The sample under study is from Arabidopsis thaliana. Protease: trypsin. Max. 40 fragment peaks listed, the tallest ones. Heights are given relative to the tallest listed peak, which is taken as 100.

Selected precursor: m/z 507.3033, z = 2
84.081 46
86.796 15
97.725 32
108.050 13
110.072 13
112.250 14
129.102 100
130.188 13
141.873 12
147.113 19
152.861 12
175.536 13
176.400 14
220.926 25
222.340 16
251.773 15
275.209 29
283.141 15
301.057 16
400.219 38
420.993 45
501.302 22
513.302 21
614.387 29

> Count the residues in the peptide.
9 residues in total.

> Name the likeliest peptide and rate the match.
#1 GDKVIPEKK [0.99]

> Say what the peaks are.
147.113 y1, 275.209 y2, 501.302 y4, 614.387 y5, 400.219 b4, 513.302 b5, 129.102 y1-H2O, 283.141 b3-H2O, 84.081 K-NH3 immonium

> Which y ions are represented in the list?
y1, y2, y4 and y5.

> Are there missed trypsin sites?
After K3 and K8; 2 in total.

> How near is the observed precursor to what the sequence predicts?
With a calculated m/z of 507.3031, the error comes to +0.3 ppm.

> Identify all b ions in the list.
b4 and b5.